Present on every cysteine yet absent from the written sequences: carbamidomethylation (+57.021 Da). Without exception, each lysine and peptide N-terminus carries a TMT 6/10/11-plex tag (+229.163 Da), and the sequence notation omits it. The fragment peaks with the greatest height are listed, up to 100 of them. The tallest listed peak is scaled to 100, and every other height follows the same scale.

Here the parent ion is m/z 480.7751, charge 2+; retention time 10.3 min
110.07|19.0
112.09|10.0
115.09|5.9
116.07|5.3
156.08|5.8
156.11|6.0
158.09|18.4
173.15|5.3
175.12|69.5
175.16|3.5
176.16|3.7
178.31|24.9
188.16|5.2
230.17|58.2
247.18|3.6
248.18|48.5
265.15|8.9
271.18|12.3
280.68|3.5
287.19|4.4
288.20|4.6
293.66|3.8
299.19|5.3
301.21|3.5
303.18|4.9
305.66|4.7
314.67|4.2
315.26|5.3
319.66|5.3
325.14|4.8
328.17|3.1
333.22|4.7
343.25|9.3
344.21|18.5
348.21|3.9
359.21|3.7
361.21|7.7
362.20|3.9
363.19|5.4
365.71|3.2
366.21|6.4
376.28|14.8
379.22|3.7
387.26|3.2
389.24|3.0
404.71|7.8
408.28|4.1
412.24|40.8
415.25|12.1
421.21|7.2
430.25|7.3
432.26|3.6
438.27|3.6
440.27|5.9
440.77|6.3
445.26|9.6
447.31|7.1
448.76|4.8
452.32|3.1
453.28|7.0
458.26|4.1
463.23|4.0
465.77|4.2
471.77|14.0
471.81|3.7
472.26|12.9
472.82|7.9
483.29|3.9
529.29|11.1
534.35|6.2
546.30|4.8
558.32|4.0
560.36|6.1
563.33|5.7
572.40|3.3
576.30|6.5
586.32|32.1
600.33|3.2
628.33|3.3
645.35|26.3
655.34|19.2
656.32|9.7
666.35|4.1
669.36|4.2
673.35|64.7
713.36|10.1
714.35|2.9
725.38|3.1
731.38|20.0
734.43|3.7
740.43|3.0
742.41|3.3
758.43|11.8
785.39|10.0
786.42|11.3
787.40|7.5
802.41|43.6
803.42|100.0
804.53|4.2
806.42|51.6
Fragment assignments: {"112.09": "immonium R-NH3", "158.09": "y1-NH3", "175.12": "y1", "230.17": "intact tag", "271.18": "y2-NH3", "287.19": "b1", "288.20": "y2", "344.21": "b2", "387.26": "a3", "415.25": "b3", "432.26": "y4", "471.77": "parent-H2O²⁺", "472.26": "parent-NH3²⁺", "529.29": "b4", "546.30": "y5", "558.32": "a5", "586.32": "b5", "645.35": "a6", "655.34": "b6-H2O", "656.32": "b6-NH3", "673.35": "b6", "758.43": "a7", "786.42": "b7"}
ID: GGANGSIR [65%] / GGANGSLR [35%]
Precursor neutral mass: 959.536 Da

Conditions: Species sampled: Arabidopsis thaliana. Sample conditions: strain: Col-4; material: seedlings; genotype: wild type; medium: half-strength Murashige and Skoog, 1% sucrose, agar; fraction: 5. Proteolysis: trypsin. The instrument in this experiment was Orbitrap Fusion Lumos; ions were fragmented by HCD.